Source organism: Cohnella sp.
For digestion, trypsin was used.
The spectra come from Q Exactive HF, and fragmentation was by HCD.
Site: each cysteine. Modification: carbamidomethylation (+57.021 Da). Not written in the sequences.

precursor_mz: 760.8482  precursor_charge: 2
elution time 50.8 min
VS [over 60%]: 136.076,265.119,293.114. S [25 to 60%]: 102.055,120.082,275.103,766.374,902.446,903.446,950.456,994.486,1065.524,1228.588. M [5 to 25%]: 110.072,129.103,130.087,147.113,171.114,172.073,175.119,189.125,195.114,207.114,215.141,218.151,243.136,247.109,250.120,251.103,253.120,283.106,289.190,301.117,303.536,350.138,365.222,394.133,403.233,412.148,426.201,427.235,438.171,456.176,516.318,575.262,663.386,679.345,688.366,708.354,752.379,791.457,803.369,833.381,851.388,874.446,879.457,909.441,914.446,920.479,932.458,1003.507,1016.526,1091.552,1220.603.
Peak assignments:
- 147.11: y1 +K
- 218.15: y2 +A
- 365.22: y3 +F
- 679.35: y6 +NEA
- 766.37: y7 +S
- 879.46: y8 +L
- 994.49: y9 +D
- 1065.52: y10 +A
- 1228.59: y11 +Y
- 293.11: b2 +[Acetyl]-SY
- 456.18: b3 +Y
- 129.10: y1-H2O
- 130.09: y1-NH3
- 275.10: b2-H2O
- 438.17: b3-H2O
- 102.06: a1
- 265.12: a2
- 350.14: internal-YAD
- 120.08: immonium F
- 136.08: immonium Y
Peptide candidates:
  [Acetyl]-SYYADLSNEAFAK	0.70
  other	0.30